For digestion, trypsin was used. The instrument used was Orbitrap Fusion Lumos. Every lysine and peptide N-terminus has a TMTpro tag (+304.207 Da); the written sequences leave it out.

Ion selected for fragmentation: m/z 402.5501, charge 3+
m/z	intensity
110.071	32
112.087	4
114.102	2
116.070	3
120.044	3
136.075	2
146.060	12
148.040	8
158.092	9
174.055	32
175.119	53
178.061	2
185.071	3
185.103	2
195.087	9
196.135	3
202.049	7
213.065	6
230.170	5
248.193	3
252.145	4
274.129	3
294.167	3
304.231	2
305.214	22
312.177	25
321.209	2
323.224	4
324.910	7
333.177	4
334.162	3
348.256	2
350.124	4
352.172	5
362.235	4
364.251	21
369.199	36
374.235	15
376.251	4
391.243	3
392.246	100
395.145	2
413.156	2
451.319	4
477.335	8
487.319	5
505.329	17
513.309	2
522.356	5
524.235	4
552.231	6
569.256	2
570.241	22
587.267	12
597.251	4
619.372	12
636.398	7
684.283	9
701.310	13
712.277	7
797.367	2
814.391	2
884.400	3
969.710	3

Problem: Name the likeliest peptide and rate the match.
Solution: SLNW[Dioxidation]GHR
Posterior probability: 90%
Lower-ranked matches: none in contention

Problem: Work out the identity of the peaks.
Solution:
110.07  immonium H
112.09  immonium R-NH3
158.09  y1-NH3
175.12  y1
185.10  y3++
195.09  int. GH
294.17  y2-H2O
305.21  tag ion
312.18  y2
352.17  y3-NH3
364.25  a1
369.20  y3
392.25  b1
413.16  int. W[Dioxidation]GH
477.34  a2
487.32  b2-H2O
505.33  b2
569.26  y4-H2O
570.24  y4-NH3
587.27  y4
619.37  b3
684.28  y5-NH3
701.31  y5
797.37  y6-NH3
814.39  y6

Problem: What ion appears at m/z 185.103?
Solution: m/z 185.103: y3++, the last 3 residues (GHR), charge 2+.